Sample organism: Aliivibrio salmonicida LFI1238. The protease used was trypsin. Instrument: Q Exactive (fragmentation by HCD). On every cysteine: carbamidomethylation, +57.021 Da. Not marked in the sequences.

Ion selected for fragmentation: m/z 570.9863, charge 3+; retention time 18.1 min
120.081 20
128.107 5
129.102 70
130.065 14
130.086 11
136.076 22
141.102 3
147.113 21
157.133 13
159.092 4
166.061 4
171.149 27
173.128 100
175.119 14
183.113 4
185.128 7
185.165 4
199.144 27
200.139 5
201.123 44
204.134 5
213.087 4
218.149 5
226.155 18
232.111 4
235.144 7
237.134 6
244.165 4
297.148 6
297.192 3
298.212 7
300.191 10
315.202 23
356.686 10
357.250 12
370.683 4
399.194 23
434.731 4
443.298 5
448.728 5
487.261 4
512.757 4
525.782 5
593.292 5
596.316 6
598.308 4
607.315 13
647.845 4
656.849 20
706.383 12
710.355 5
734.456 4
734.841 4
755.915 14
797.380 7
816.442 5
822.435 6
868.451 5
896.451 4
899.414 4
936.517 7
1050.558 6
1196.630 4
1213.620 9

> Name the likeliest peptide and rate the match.
SIVVVYNSDKYKPAK
Confidence: 99%

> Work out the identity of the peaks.
173.128: a(2)
129.102: y(1)-H2O
201.123: b(2)
171.149: int(VV-CO)
199.144: int(VV)
315.202: y(3)
136.076: immonium Y
147.113: y(1)
656.849: y(11)^2+
226.155: int(KP)
755.915: y(13)^2+
607.315: y(10)^2+
706.383: y(12)^2+
130.086: y(1)-NH3
300.191: b(3)
1213.620: y(10)
298.212: int(VVV)
936.517: y(8)
1050.558: y(9)
218.149: y(2)
200.139: y(2)-H2O
443.298: y(4)
525.782: y(9)^2+
734.456: y(6)
647.845: y(11)-H2O^2+
598.308: y(10)-H2O^2+
183.113: b(2)-H2O
297.192: y(3)-H2O
Further peaks fit a co-eluting peptide: HRGQNFGVQTETPKI, charge 3, m/z 571.30; its peaks: y(3) 357.250, b(5) 593.292, b(7) 797.380, y(7) 816.442, b(8) 896.451